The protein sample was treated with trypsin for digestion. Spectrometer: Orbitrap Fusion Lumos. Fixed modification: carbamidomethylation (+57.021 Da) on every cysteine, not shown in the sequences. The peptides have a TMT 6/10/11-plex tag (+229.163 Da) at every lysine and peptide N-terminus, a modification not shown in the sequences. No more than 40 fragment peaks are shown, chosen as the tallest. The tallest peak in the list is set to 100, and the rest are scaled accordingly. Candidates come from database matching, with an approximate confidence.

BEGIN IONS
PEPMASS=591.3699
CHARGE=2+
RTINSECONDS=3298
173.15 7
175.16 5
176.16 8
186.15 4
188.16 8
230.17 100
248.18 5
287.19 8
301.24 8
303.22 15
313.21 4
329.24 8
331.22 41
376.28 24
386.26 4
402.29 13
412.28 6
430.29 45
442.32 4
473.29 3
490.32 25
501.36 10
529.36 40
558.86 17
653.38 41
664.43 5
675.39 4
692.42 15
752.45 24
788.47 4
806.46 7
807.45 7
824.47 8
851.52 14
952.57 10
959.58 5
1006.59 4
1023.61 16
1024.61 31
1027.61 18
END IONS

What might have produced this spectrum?
  TVVYGGK	98%

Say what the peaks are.
376.28 y1, 490.32 y3, 653.38 y4, 752.45 y5, 851.52 y6, 331.22 b1, 430.29 b2, 529.36 b3, 692.42 b4, 806.46 b6, 473.29 y3-NH3, 412.28 b2-H2O, 303.22 a1, 402.29 a2, 501.36 a3, 664.43 a4, 230.17 cleaved tag

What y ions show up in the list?
y1, y3, y4, y5 and y6.

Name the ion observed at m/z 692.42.
Identity of m/z 692.42: b4 - the first 4 residues (TVVY), charge 1+.

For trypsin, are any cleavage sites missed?
Missed sites: 0.

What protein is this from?
Alpha-aminoadipic semialdehyde dehydrogenase (Aldh7a1, Q9DBF1), residues 394 to 400.